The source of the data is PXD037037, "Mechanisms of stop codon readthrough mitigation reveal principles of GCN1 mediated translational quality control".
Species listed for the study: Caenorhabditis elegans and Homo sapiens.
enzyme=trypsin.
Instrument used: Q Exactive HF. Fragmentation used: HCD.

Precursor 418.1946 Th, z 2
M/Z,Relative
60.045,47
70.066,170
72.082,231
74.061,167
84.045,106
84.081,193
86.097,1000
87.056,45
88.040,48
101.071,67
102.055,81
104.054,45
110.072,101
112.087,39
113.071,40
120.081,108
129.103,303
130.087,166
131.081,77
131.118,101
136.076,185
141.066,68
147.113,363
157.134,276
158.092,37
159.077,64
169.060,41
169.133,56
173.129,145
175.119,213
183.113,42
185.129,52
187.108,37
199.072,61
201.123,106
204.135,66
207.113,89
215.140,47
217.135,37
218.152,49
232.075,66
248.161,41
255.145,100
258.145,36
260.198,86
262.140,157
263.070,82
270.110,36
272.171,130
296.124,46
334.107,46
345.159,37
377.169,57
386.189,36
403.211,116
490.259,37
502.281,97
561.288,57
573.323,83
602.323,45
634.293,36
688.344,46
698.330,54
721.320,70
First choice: M(+15.99)DAVMPR, 99%
Chemical formula: C33H58N10O11S2
Explained intensity: 24%
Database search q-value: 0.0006
Protein: SHSP domain-containing protein (hsp-43, B0M0L8)
Protein positions: 61-67
Taxon: Caenorhabditis elegans
Residues whose order the peaks leave open: none
Peak assignments:
- V immonium, 72.08
- y1, 175.12
- P immonium, 70.07
- y2, 272.17
- y3, 403.21
- y2-NH3, 255.15
- y4, 502.28
- y5, 573.32
- b2, 263.07
- b2-CH4SO, 199.07
- D immonium, 88.04
- b3, 334.11
- y6, 688.34
- M immonium, 104.05
- R-NH3 immonium, 112.09
- y1-NH3, 158.09
- b3-CH4SO, 270.11
- y3-NH3, 386.19